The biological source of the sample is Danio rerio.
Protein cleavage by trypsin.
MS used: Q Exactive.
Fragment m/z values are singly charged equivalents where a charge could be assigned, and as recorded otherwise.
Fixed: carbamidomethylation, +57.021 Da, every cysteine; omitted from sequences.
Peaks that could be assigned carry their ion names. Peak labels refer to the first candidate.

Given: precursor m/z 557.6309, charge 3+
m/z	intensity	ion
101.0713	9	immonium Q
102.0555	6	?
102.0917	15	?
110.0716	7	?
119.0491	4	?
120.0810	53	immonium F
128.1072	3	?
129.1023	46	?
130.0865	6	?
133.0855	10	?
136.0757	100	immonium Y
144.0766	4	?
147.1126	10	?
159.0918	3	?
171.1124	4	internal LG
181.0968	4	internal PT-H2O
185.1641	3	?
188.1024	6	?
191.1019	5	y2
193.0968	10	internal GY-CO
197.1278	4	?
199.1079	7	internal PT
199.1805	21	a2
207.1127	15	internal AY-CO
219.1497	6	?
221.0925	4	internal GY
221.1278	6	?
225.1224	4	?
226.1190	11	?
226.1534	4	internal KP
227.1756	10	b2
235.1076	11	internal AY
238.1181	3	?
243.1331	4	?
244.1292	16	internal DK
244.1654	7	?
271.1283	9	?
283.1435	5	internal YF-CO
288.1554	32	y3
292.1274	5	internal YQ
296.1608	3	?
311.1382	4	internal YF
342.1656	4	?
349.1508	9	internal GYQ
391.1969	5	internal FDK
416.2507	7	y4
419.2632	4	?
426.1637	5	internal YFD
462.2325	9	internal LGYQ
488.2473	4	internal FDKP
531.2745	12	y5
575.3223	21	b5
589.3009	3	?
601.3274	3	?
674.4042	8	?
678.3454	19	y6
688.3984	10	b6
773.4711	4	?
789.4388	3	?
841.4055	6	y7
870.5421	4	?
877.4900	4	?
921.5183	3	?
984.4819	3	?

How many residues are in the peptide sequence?
The peptide has 15 residues.

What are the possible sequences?
- LLGYQLAAYFDKPTA - firm

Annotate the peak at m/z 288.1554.
It is y3 at m/z 288.1554: the last 3 residues (PTA), charge 1+.

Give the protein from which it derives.
Vitellogenin 6 precursor (vtg6, A0A8M1NG90), residues 1197 to 1211 (not unique: other genes encoding it, 5).